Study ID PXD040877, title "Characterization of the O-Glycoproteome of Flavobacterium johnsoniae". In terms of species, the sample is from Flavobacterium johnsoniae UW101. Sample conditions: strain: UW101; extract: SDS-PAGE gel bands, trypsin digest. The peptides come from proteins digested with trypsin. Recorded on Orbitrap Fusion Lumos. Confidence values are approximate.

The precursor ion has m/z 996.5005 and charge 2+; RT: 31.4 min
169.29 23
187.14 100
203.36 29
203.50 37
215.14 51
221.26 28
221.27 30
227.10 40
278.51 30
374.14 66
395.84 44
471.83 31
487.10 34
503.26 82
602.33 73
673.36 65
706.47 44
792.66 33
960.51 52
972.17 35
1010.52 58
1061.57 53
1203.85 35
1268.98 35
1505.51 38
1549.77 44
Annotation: y4 = 503.26; y5 = 602.33; y6 = 673.36; y9 = 960.51; y10 = 1061.57; b2 = 215.14; a2 = 187.14; int. PEM[Oxidation] = 374.14
Top hit: TITEPEM[Oxidation]LTSTVAVNNQK (85%); alternatively another sequence or form (15%)
PTMs: oxidation on M7 | Chemical formula: C83H142N22O32S | Calculated monoisotopic mass: 1990.9881 Da | Mass error: -0.8 ppm | Explained intensity: 46% | Bonds covered: 6 of 17 | Protein match: Secretion system C-terminal sorting domain-containing protein (Fjoh_1269, A5FKG0) | Protein positions: 405-422 | Species: Flavobacterium johnsoniae | Precursor neutral mass: 1990.986 Da